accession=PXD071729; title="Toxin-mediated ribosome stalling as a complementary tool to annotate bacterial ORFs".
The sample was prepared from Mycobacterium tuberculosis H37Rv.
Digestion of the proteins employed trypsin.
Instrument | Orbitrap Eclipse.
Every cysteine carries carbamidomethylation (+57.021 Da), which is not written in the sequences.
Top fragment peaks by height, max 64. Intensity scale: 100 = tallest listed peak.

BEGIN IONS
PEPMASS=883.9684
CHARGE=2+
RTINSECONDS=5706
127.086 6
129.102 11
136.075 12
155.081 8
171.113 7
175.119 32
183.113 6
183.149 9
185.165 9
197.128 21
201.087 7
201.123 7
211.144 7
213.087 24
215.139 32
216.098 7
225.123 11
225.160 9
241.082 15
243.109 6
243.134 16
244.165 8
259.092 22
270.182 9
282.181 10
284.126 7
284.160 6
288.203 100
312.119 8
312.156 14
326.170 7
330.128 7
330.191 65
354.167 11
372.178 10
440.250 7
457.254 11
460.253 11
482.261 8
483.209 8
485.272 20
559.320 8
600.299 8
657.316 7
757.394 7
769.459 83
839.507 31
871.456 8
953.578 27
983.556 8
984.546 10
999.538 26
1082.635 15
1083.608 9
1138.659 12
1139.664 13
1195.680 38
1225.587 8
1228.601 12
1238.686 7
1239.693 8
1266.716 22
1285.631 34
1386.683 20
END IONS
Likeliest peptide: ELEEAGGQALPIVGDIR (confident)
PTMs: none
Calculated monoisotopic mass: 1765.9210 Da
Error: +0.7 ppm
Explained intensity: 53%
Bond coverage: 11 of 16
Source protein: Possible iron-regulated short-chain dehydrogenase/reductase (Rv3224, O05842)
Protein positions: 55-71
Precursor neutral mass: 1765.922 Da
Order not fixed by the main ion series: E1-L2, G7-Q8, A9-L10, P11-I12, G14-D15
Peaks accounted for: y2 = 288.203, y7 = 769.459, y12 = 1195.680, a2 = 215.139, y1 = 175.119, y9 = 953.578, y13 = 1266.716, int. EE = 259.092, b2 = 243.134, int. EE-H2O = 241.082, y11 isotope = 1139.664, y11 = 1138.659, y4 = 460.253, b3-H2O = 354.167, b2-H2O = 225.123, int. ALP = 282.181, b3 = 372.178, int. IVG = 270.182, int. LP-CO = 183.149, b4-H2O = 483.209, int. EEA-H2O = 312.119, int. PIVGD = 482.261, y5 = 559.320, int. LP = 211.144, int. EEA = 330.128, int. EA = 201.087, int. GGQ = 243.109